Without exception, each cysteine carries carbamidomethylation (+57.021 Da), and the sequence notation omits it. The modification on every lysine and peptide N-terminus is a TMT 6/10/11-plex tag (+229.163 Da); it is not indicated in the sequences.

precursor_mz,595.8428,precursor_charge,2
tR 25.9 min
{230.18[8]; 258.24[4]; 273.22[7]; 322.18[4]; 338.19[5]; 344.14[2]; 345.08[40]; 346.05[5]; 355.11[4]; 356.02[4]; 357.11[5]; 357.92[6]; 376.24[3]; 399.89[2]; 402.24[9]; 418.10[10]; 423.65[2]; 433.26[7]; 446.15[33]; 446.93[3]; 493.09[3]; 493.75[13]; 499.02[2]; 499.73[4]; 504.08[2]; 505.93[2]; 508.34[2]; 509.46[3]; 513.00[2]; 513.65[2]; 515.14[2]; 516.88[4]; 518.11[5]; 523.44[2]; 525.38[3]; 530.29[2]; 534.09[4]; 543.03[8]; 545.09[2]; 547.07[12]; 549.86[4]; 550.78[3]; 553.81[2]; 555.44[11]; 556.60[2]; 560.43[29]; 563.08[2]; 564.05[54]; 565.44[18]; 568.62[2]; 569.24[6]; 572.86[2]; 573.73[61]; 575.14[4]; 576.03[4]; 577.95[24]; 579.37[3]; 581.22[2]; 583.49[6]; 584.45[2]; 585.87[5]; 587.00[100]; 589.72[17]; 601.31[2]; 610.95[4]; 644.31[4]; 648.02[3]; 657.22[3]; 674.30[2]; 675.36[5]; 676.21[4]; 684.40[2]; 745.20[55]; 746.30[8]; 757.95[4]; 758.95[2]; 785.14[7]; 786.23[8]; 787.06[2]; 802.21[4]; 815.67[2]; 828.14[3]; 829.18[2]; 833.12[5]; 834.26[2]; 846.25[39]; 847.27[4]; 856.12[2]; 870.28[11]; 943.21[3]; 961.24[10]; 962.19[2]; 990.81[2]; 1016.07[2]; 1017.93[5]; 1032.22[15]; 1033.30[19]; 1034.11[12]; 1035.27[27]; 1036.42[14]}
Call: DTPTNGK
Match probability: 99%
Modifications: only the fixed ones; Chemical formula: C45[13C]8H89N11[15N]2O17; Theoretical neutral mass: 1189.6708 Da; Share of listed intensity explained: 36%; Cleavages seen: 6 of 6; Source protein: Histone deacetylase 9 (Hdac9, Q99N13); Residues: 159-165; Taxon: Mus musculus; Order not fixed by the main ion series: none
Marked peaks:
587.00: precursor-H2O++
745.20: y5
345.08: b1
846.25: y6
446.15: b2
547.07: y3
418.10: a2
543.03: b3
746.30: y5 isotope
433.26: y2
847.27: y6 isotope
376.24: y1
515.14: a3

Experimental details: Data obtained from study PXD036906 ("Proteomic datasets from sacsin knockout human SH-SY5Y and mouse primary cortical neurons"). Taxonomy: Mus musculus. The digest was prepared with trypsin. Fragmentation was carried out by CID. Fragments were measured at unit resolution, so match them within 0.5 m/z.